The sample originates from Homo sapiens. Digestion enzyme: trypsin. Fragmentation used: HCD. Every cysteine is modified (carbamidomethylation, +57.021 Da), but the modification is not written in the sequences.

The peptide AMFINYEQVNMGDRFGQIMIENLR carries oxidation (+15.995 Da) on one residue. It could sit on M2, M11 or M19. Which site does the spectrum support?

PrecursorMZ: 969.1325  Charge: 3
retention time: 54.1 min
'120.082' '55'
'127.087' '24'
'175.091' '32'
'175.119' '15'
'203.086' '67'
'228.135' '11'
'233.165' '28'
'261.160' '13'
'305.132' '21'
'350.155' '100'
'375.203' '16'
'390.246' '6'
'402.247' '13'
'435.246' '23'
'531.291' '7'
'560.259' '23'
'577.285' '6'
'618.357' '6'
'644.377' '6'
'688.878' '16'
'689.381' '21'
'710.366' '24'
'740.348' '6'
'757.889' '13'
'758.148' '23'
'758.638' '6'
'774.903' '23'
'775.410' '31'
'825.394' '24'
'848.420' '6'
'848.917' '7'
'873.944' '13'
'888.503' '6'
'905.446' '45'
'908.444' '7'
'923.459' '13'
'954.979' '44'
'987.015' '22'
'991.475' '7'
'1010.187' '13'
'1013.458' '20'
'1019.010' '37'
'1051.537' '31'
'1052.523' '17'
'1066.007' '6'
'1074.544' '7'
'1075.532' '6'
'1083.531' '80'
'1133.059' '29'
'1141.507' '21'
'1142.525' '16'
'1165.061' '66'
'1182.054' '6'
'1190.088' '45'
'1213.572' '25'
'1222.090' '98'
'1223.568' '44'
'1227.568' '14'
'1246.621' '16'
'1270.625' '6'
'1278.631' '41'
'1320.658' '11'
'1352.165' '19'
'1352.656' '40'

Ion(s) y11^2 at 688.878, y13^2 at 774.903 and y6 at 775.410: match for M11, no match for M19. With the modification on M11 there is a fit to b3 at 350.155, y18^2 at 1083.531 and y20^2 at 1222.090; with it on M2 there is not. The modification is placed on M11, which gives AMFINYEQVNM[Oxidation]GDRFGQIMIENLR.

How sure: confident, 99%
Annotation:
175.12	y1
402.25	y3
531.29	y4
644.38	y5
775.41	y6
888.50	y7
688.88	y11^2
774.90	y13^2
848.42	y14^2
905.45	y15^2
954.98	y16^2
1019.01	y17^2
1083.53	y18^2
1165.06	y19^2
1222.09	y20^2
1278.63	y21^2
1352.17	y22^2
203.09	b2
350.16	b3
577.29	b5
740.35	b6
1066.01	b18^2
987.02	y17-CH4SO^2
1051.54	y18-CH4SO^2
1133.06	y19-CH4SO^2
1190.09	y20-CH4SO^2
1213.57	y20-NH3^2
1246.62	y21-CH4SO^2
560.26	b5-NH3
175.09	a2
228.14	int(IN)
233.17	int(FI-CO)
261.16	int(FI)
375.20	int(FIN)
120.08	F immonium
689.38	y11^2+i
848.92	y14^2+i
1352.66	y22^2+i